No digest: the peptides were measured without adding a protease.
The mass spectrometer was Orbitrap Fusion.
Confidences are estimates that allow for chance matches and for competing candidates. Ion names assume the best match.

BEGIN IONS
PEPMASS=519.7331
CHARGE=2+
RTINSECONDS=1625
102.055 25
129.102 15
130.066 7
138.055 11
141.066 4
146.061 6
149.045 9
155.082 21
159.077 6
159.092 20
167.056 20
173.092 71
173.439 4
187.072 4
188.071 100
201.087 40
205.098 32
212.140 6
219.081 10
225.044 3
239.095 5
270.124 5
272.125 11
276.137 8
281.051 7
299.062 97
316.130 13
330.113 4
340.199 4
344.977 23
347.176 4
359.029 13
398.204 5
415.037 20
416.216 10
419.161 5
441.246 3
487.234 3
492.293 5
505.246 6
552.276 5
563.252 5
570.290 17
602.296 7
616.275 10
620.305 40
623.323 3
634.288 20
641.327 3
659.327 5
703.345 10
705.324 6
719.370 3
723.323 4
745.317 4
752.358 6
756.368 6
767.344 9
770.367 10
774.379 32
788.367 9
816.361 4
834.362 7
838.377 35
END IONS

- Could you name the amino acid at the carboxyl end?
  That is tryptophan (W).

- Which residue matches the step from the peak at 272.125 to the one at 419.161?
  The spacing comes out at 147.036. That corresponds to methionine (M) with oxidation, residue mass 147.035.

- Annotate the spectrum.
  205.098: y1; 620.305: y5; 767.344: y6; 838.377: y7; 201.087: b2; 272.125: b3; 419.161: b4; 705.324: b7; 834.362: b8; 316.130: y2-H2O; 602.296: y5-H2O; 703.345: y6-CH4SO; 774.379: y7-CH4SO; 641.327: b7-CH4SO; 770.367: b8-CH4SO; 816.361: b8-H2O; 173.092: a2; 347.176: AM[+15.9949]K internal; 416.216: KGTE internal; 102.055: Imm-E; 159.092: Imm-W

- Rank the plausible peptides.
  1. AEAM[+15.9949]KGTEW [high, 99%]

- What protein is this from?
  Talin-1 (TLN1, Q9Y490), residues 2287 to 2295; the same sequence is also encoded elsewhere (other genes: 1).

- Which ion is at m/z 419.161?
  The peak at m/z 419.161 belongs to b4, i.e. the first 4 residues (AEAM), charge 1+.

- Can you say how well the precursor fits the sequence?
  theoretical_mz=519.7317; error=+2.7 ppm.

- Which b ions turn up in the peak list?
  b2, b3, b4, b7 and b8.